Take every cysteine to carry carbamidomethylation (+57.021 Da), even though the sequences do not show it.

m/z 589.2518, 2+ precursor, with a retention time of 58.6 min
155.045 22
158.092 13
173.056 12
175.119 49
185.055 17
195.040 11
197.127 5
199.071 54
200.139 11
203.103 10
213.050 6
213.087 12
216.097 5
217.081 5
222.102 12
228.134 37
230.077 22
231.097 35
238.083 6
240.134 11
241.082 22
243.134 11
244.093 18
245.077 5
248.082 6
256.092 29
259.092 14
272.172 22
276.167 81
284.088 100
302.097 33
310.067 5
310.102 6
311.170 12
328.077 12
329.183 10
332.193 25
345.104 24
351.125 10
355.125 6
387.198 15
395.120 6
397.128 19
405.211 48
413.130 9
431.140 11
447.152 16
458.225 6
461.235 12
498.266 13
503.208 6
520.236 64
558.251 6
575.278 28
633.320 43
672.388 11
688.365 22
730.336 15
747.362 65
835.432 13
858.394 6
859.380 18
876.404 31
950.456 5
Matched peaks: 155.045: b2-18, 158.092: y1-17, 173.056: b2, 175.119: y1, 199.071: internal SE-18, 200.139: internal NL-28, 203.103: internal ET-28, 213.087: internal ET-18, 216.097: internal EN-28, 217.081: internal SE, 228.134: internal NL, 231.097: internal ET, 241.082: internal EE-18, 244.093: internal EN, 245.077: internal DE, 259.092: internal EE, 276.167: y2, 284.088: b3-18, 302.097: b3, 387.198: y3-18, 405.211: y3, 413.130: b4-18, 431.140: b4, 503.208: y4-17, 520.236: y4, 633.320: y5, 730.336: y6-17, 747.362: y6, 858.394: y7-18, 859.380: y7-17, 876.404: y7
Putative IDs:
1. [Formyl]-GSEENLDETR | 0.85
2. anything else | 0.15
Chemical formula: C45H72N14O23
Matched intensity: 67%
Cleavages seen: 8 of 9
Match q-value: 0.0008
Species: Mus musculus
Measured neutral mass: 1176.489 Da
Residues the ladder does not order: G1-S2

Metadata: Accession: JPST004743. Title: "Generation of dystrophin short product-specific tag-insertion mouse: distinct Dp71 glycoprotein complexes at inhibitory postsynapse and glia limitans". The biological material was derived from Mus musculus. The proteins were cleaved with trypsin. The instrument was Q Exactive, and the fragmentation method was HCD.